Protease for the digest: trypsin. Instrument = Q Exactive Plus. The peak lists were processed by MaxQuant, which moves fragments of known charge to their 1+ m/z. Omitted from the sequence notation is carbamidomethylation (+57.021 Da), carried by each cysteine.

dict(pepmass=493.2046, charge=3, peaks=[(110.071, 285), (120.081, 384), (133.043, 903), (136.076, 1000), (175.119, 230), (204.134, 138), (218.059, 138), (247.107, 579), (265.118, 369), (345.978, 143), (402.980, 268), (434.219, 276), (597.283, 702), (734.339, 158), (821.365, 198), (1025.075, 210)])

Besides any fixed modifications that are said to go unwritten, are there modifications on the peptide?
No modification to report.

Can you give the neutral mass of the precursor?
1476.592 Da, i.e. (m/z − 1.00728) × 3.

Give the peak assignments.
110.07 -> imm. H | 120.08 -> imm. F | 133.04 -> imm. C(cam) | 136.08 -> imm. Y | 175.12 -> y1 | 218.06 -> int. CG | 265.12 -> a2 | 434.22 -> y3 | 597.28 -> y4 | 734.34 -> y5 | 821.37 -> y6

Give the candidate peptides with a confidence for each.
* EYCGFSHYQMR - 0.99